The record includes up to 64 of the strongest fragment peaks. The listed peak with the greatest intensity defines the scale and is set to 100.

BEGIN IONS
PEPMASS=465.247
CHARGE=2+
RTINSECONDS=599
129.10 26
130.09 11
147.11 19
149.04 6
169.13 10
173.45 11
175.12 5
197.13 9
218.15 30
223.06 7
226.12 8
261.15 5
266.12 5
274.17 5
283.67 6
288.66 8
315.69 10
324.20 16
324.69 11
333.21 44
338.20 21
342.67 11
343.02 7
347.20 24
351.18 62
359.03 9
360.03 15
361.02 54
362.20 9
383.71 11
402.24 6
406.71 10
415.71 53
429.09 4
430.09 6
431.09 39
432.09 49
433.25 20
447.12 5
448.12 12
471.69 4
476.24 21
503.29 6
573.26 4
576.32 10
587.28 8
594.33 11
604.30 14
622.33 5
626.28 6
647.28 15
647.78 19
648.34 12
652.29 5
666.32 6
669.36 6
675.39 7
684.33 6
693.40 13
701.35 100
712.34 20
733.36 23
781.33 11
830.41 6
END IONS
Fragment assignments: y1+ at 147.11 | y2+ at 218.15 | y6+ at 733.36 | y7+ at 830.41 | y7++ at 415.71 | b2+ at 197.13 | b6+ at 712.34 | y1-H2O+ at 129.10 | y1-NH3+ at 130.09 | y6-CH4SO+ at 669.36 | y7-CH4SO++ at 383.71 | y7-H2O++ at 406.71 | b6-CH4SO+ at 648.34 | a2+ at 169.13 | precursor-CH4SO++ at 433.25
Proposed peptide: VPPRM[+15.9949]DAK
Confidence in the match: 45%
Competing matches: none in contention
Measured neutral mass: 928.479 Da

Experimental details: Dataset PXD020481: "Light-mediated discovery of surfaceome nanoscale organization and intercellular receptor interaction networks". Enzyme: trypsin. Tandem mass spectra were obtained by HCD.